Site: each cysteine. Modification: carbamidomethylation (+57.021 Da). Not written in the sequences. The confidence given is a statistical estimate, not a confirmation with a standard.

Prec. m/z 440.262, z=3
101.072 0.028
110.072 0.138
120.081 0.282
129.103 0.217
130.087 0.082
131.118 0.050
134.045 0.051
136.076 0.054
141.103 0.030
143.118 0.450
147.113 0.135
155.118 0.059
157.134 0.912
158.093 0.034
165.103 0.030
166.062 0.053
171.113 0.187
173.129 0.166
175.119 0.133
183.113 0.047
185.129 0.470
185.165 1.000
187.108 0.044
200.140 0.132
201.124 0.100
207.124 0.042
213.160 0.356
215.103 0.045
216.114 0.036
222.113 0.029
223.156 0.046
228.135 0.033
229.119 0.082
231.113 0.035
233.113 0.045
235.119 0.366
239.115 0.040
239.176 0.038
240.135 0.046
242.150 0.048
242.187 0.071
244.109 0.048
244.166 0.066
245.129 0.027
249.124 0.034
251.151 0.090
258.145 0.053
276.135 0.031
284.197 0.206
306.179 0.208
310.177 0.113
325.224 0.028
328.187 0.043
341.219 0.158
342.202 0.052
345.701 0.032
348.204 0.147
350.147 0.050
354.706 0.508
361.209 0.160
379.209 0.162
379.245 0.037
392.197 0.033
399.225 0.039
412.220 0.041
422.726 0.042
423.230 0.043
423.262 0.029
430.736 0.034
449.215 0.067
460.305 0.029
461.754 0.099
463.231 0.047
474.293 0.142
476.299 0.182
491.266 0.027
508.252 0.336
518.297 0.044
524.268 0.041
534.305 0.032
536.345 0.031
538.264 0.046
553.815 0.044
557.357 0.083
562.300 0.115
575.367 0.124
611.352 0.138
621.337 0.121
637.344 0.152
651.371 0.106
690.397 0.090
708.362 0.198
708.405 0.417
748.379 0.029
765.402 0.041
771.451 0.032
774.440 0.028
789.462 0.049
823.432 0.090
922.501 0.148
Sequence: LVAIVDPHIKVD (99%)
Modifications: none | Theoretical neutral mass: 1317.7656 Da | Explained intensity: 40% | Source protein: Neutral alpha-glucosidase AB (GANAB, Q14697) | Organism: Homo sapiens
Annotation: 134.045 y1 | 233.113 y2 | 361.209 y3 | 474.293 y4 | 611.352 y5 | 306.179 y5(2+) | 708.405 y6 | 354.706 y6(2+) | 823.432 y7 | 412.220 y7(2+) | 922.501 y8 | 461.754 y8(2+) | 518.297 y9(2+) | 553.815 y10(2+) | 213.160 b2 | 284.197 b3 | 215.103 y2-18 | 690.397 y6-18 | 345.701 y6-18(2+) | 185.165 a2 | 328.187 int IVD | 348.204 int PHI | 350.147 int DPH | 379.245 int HIK | 399.225 int AIVD | 449.215 int VDPH | 463.231 int DPHI | 476.299 int PHIK | 575.367 int PHIKV | 110.072 immonium H

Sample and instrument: The sample material stems from Homo sapiens. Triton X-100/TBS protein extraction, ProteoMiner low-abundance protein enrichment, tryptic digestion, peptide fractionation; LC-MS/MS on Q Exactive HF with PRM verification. Sample conditions: material: bladder tissue; method: LC-MS/MS, Q Exactive HF. Fragmentation = HCD.